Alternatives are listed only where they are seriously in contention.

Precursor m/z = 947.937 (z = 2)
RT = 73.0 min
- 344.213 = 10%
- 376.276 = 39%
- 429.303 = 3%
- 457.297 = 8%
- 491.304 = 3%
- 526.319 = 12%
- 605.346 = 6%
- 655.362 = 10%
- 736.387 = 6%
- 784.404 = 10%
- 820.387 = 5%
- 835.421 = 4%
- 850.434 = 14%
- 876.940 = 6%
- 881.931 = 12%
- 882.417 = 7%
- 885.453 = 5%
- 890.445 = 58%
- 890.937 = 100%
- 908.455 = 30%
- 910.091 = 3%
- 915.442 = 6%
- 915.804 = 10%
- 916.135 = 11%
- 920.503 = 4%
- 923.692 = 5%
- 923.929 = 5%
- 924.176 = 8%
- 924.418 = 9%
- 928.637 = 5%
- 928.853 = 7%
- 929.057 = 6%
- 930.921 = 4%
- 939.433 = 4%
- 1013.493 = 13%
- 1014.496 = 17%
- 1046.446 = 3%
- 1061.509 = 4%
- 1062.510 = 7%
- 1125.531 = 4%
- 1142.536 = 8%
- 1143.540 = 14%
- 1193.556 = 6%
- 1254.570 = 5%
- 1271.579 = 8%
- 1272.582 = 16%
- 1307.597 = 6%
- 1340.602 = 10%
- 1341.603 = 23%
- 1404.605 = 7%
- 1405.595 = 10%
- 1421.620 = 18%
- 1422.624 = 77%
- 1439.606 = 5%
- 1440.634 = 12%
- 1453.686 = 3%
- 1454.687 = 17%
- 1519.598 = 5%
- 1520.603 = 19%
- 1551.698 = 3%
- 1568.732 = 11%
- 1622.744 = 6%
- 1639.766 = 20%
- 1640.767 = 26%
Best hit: (+229.16)-NIS(+79.97)EEYNMNDK(+229.16), probability 0.99
Modifications: a TMT 6/10/11-plex tag on the N-terminus, phosphorylation on S3 and a TMT 6/10/11-plex tag on K11
Formula: C71[13C]8H126N17[15N]2O30PS
Intensity explained: 23%
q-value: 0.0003
Protein: Uncharacterized protein (PF3D7_1413700, Q8ILV8)
Order taken from the database: none
Fragment annotation:
- 344.213 = 10% [b(1)+]
- 376.276 = 39% [y(1)+]
- 429.303 = 3% [a(2)+]
- 457.297 = 8% [b(2)+]
- 491.304 = 3% [y(2)+]
- 526.319 = 12% [b(3)-H3PO4+]
- 605.346 = 6% [y(3)+]
- 655.362 = 10% [b(4)-H3PO4+]
- 736.387 = 6% [y(4)+]
- 784.404 = 10% [b(5)-H3PO4+]
- 820.387 = 5% [n/a]
- 835.421 = 4% [n/a]
- 850.434 = 14% [y(5)+]
- 876.940 = 6% [n/a]
- 881.931 = 12% [n/a]
- 882.417 = 7% [n/a]
- 885.453 = 5% [n/a]
- 890.445 = 58% [n/a]
- 890.937 = 100% [n/a]
- 908.455 = 30% [n/a]
- 910.091 = 3% [n/a]
- 915.442 = 6% [n/a]
- 915.804 = 10% [n/a]
- 916.135 = 11% [n/a]
- 920.503 = 4% [n/a]
- 923.692 = 5% [n/a]
- 923.929 = 5% [n/a]
- 924.176 = 8% [n/a]
- 924.418 = 9% [n/a]
- 928.637 = 5% [n/a]
- 928.853 = 7% [n/a]
- 929.057 = 6% [n/a]
- 930.921 = 4% [n/a]
- 939.433 = 4% [n/a]
- 1013.493 = 13% [y(6)+]
- 1014.496 = 17% [n/a]
- 1046.446 = 3% [n/a]
- 1061.509 = 4% [b(7)-H3PO4+]
- 1062.510 = 7% [n/a]
- 1125.531 = 4% [n/a]
- 1142.536 = 8% [y(7)+]
- 1143.540 = 14% [n/a]
- 1193.556 = 6% [n/a]
- 1254.570 = 5% [n/a]
- 1271.579 = 8% [y(8)+]
- 1272.582 = 16% [n/a]
- 1307.597 = 6% [n/a]
- 1340.602 = 10% [y(9)-H3PO4+]
- 1341.603 = 23% [n/a]
- 1404.605 = 7% [n/a]
- 1405.595 = 10% [n/a]
- 1421.620 = 18% [b(10)-H3PO4+]
- 1422.624 = 77% [n/a]
- 1439.606 = 5% [n/a]
- 1440.634 = 12% [n/a]
- 1453.686 = 3% [y(10)-H3PO4+]
- 1454.687 = 17% [n/a]
- 1519.598 = 5% [b(10)+]
- 1520.603 = 19% [n/a]
- 1551.698 = 3% [n/a]
- 1568.732 = 11% [n/a]
- 1622.744 = 6% [n/a]
- 1639.766 = 20% [n/a]
- 1640.767 = 26% [n/a]

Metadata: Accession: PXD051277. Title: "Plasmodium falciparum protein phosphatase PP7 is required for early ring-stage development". The sample was obtained from Plasmodium falciparum 3D7. Cleavage enzyme: trypsin. Acquisition details: instrument Orbitrap Eclipse, fragmentation CID.